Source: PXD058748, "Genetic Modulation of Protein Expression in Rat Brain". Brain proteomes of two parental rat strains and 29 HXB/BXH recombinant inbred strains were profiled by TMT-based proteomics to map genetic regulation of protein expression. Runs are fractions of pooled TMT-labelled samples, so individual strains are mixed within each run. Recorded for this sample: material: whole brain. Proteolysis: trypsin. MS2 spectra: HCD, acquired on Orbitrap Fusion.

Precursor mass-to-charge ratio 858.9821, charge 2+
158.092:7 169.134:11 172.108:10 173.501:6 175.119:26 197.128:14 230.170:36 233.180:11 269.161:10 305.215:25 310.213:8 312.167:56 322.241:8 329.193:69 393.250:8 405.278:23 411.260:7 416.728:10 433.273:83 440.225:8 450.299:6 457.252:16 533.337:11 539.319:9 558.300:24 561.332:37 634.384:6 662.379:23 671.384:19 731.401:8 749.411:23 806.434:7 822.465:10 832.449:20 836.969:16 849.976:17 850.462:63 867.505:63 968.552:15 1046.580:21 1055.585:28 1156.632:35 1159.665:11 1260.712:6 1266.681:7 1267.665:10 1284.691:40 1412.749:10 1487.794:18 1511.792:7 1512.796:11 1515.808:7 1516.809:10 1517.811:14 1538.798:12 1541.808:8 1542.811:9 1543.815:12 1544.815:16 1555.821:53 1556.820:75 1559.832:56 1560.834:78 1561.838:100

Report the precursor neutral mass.
Using (m/z − 1.00728) × 2, the mass is 1715.950 Da.

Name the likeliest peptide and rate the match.
[TMTpro]-QQTSTPVLTQPGR (confidence 0.99)

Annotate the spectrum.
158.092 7 y1-NH3
169.134 11 internal-PV-CO
172.108 10 unknown
173.501 6 unknown
175.119 26 y1
197.128 14 internal-PV
230.170 36 unknown
233.180 11 unknown
269.161 10 unknown
305.215 25 tag ion
310.213 8 internal-PVL
312.167 56 y3-NH3
322.241 8 unknown
329.193 69 y3
393.250 8 unknown
405.278 23 a1
411.260 7 internal-TPVL
416.728 10 unknown
433.273 83 b1
440.225 8 y4-NH3
450.299 6 unknown
457.252 16 y4
533.337 11 a2
539.319 9 internal-PVLTQ
558.300 24 y5
561.332 37 b2
634.384 6 a3
662.379 23 b3
671.384 19 y6
731.401 8 b4-H2O
749.411 23 b4
806.434 7 unknown
822.465 10 a5
832.449 20 b5-H2O
836.969 16 unknown
849.976 17 prec-H2O++
850.462 63 b5
867.505 63 y8
968.552 15 y9
1046.580 21 b7
1055.585 28 y10
1156.632 35 y11
1159.665 11 b8
1260.712 6 b9
1266.681 7 y12-H2O
1267.665 10 y12-NH3
1284.691 40 y12
1412.749 10 unknown
1487.794 18 unknown
1511.792 7 unknown
1512.796 11 unknown
1515.808 7 unknown
1516.809 10 unknown
1517.811 14 unknown
1538.798 12 unknown
1541.808 8 unknown
1542.811 9 unknown
1543.815 12 unknown
1544.815 16 unknown
1555.821 53 unknown
1556.820 75 unknown
1559.832 56 unknown
1560.834 78 unknown
1561.838 100 unknown

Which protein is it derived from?
Rho GTPase-activating protein 21 (Arhgap21, A0A8I6GDA1), residues 234 to 246.

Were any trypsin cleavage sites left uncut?
No missed sites.

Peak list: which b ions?
b1, b2, b3, b4, b5, b7, b8 and b9.